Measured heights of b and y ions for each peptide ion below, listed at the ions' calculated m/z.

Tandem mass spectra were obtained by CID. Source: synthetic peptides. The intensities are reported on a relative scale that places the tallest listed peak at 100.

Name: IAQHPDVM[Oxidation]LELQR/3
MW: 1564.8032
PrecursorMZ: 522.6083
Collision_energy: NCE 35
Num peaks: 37
175.119 7 y1+
185.128 9 b2+
208.634 1 y3++
225.627 1 b4++
273.156 2 y4++
274.153 1 b5++
303.178 12 y2+
313.187 1 b3+
329.698 10 y5++
331.666 2 b6++
381.201 5 b7++
403.215 23 y6++
416.262 62 y3+
450.246 15 b4+
452.750 17 y7++
454.718 100 b8++
510.263 3 y8++
511.260 36 b9++
545.304 53 y4+
547.299 1 b5+
558.790 44 y9++
575.782 50 b10++
627.319 13 y10++
632.324 11 b11++
658.388 80 y5+
662.326 9 b6+
691.348 72 y11++
696.353 10 b12++
726.867 73 y12++
761.394 22 b7+
805.424 5 y6+
904.492 2 y7+
908.429 20 b8+
1019.519 1 y8+
1021.514 5 b9+
1116.572 2 y9+
1150.556 1 b10+

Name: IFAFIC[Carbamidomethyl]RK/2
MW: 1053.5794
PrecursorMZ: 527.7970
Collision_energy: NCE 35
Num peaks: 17
261.160 36 b2+
288.668 2 y4++
303.214 4 y2+
332.197 24 b3+
362.202 8 y5++
397.721 82 y6++
454.744 1 b7++
463.245 28 y3+
471.255 84 y7++
479.265 11 b4+
576.329 41 y4+
592.349 2 b5+
723.397 48 y5+
752.380 1 b6+
794.434 100 y6+
908.481 6 b7+
941.503 6 y7+

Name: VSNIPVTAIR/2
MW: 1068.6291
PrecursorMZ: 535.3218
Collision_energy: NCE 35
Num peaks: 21
175.119 1 y1+
187.108 1 b2+
280.182 1 y5++
288.203 1 y2+
301.151 10 b3+
328.708 1 y6++
359.240 1 y3+
414.235 40 b4+
442.272 2 y8++
460.288 1 y4+
485.788 1 y9++
511.287 1 b5+
559.356 1 y5+
610.356 1 b6+
656.409 100 y6+
711.404 1 b7+
769.493 3 y7+
782.441 1 b8+
883.536 5 y8+
895.525 1 b9+
970.568 1 y9+

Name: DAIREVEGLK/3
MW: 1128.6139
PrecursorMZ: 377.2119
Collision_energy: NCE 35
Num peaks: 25
147.113 3 y1+
159.113 11 y3++
187.071 12 b2+
223.634 1 y4++
228.632 1 b4++
260.197 1 y2+
273.168 1 y5++
293.153 2 b5++
300.155 3 b3+
317.218 6 y3+
342.687 7 b6++
407.209 4 b7++
415.740 18 y7++
446.261 12 y4+
456.257 1 b4+
472.282 100 y8++
492.261 5 b9++
507.801 4 y9++
545.329 1 y5+
585.299 2 b5+
674.372 1 y6+
684.367 1 b6+
813.410 1 b7+
830.473 1 y7+
870.432 1 b8+

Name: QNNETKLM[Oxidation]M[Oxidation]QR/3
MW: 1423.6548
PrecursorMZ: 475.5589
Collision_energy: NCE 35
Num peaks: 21
152.092 1 y2++
175.119 8 y1+
243.109 9 b2+
299.128 9 y4++
303.178 13 y2+
355.670 40 y5++
357.152 7 b3+
358.172 1 b6++
419.717 98 y6++
450.213 32 y3+
486.194 7 b4+
488.232 1 b8++
534.762 46 y8++
561.750 11 b9++
591.784 100 y9++
597.248 23 y4+
625.779 11 b10++
648.805 25 y10++
710.332 15 y5+
715.337 2 b6+
828.421 1 b7+

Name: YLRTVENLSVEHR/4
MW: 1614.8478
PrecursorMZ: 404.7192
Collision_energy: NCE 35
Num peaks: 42
147.745 1 y3+++
156.593 2 y2++
175.119 5 y1+
217.132 1 b3++
221.114 2 y3++
247.473 1 y6+++
270.648 9 y4++
277.155 10 b2+
285.487 2 y7+++
312.178 16 y2+
314.164 24 y5++
317.190 8 b5++
328.502 1 y8+++
361.524 4 y9+++
370.706 12 y6++
381.711 16 b6++
395.207 14 y10+++
427.728 23 y7++
433.256 7 b3+
438.732 8 b7++
441.220 47 y3+
447.241 100 y11+++
481.253 13 b12+++
484.935 85 y12+++
492.249 51 y8++
495.274 11 b8++
534.303 5 b4+
538.790 4 b9++
540.289 17 y4+
588.325 1 b10++
592.307 5 y10++
627.321 18 y5+
633.372 7 b5+
652.846 1 b11++
721.375 1 b12++
740.405 1 y6+
762.414 2 b6+
854.448 1 y7+
876.457 3 b7+
989.541 1 b8+
1076.573 1 b9+
1175.642 1 b10+

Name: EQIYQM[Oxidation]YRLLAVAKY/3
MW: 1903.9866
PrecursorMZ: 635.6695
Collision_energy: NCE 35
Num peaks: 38
182.081 3 y1+
258.108 2 b2+
276.163 1 y5++
310.176 3 y2+
332.705 1 y6++
371.193 1 b3+
381.213 4 y3+
389.247 1 y7++
467.298 9 y8++
480.282 10 y4+
534.256 1 b4+
548.829 12 y9++
551.319 25 y5+
564.761 2 b8++
621.303 6 b9++
622.347 27 y10++
662.314 1 b5+
664.403 5 y6+
677.845 7 b10++
686.376 56 y11++
713.363 3 b11++
762.898 2 b12++
767.908 100 y12++
777.487 6 y7+
798.416 2 b13++
809.350 1 b6+
824.450 46 y13++
862.464 4 b14++
888.479 1 y14++
933.588 1 y8+
972.413 1 b7+
1096.651 1 y9+
1128.514 1 b8+
1241.598 1 b9+
1243.687 1 y10+
1354.682 1 b10+
1425.719 1 b11+
1524.788 1 b12+

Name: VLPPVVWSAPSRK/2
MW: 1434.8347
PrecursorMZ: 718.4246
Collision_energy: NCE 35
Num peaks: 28
213.160 1 b2+
303.214 1 y2+
310.213 1 b3+
323.188 1 y6++
390.246 1 y3+
407.265 1 b4+
416.227 1 y7++
487.299 2 y4+
506.334 1 b5+
515.296 1 y9++
558.336 2 y5+
563.822 1 y10++
605.402 3 b6+
612.348 100 y11++
645.368 3 y6+
645.372 3 b12++
668.890 2 y12++
791.481 1 b7+
831.447 2 y7+
878.513 1 b8+
930.516 1 y8+
949.551 1 b9+
1029.584 1 y9+
1046.603 1 b10+
1126.637 2 y10+
1133.635 1 b11+
1223.690 2 y11+
1289.736 1 b12+

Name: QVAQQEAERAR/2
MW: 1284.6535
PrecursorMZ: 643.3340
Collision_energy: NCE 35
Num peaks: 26
228.134 12 b2+
246.156 33 y2+
299.171 26 b3+
301.672 6 y5++
366.193 2 y6++
402.257 100 y3+
427.230 12 b4+
430.223 5 y7++
494.252 20 y8++
520.760 5 b9++
529.771 50 y9++
531.300 9 y4+
555.289 12 b5+
556.278 25 b10++
579.305 22 y10++
602.337 81 y5+
684.331 12 b6+
731.379 13 y6+
755.368 4 b7+
859.438 19 y7+
884.411 25 b8+
987.497 9 y8+
1040.512 22 b9+
1058.534 19 y9+
1111.549 62 b10+
1157.602 1 y10+

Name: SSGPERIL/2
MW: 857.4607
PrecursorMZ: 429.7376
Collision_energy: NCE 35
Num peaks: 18
132.102 4 y1+
175.071 13 b2+
232.093 2 b3+
245.186 3 y2+
307.648 1 b6++
314.195 19 y5++
329.146 1 b4+
342.706 100 y6++
364.190 14 b7++
386.222 11 y7++
401.287 33 y3+
458.188 3 b5+
530.330 3 y4+
614.289 5 b6+
627.382 17 y5+
684.404 48 y6+
727.373 16 b7+
771.436 1 y7+

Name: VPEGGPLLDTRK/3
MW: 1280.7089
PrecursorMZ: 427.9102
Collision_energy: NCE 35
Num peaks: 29
147.113 1 y1+
152.111 1 y2++
197.128 4 b2+
202.634 2 y3++
260.148 1 y4++
303.214 1 y2+
316.690 3 y5++
326.171 2 b3+
373.232 1 y6++
383.193 1 b4+
404.262 4 y3+
421.758 5 y7++
440.214 1 b5+
450.269 1 y8++
478.780 10 y9++
519.289 8 y4+
537.267 1 b6+
543.301 51 y10++
568.309 1 b11++
591.828 100 y11++
632.373 2 y5+
650.351 5 b7+
745.457 1 y6+
763.435 1 b8+
842.509 1 y7+
878.462 1 b9+
899.531 1 y8+
956.552 1 y9+
1085.595 1 y10+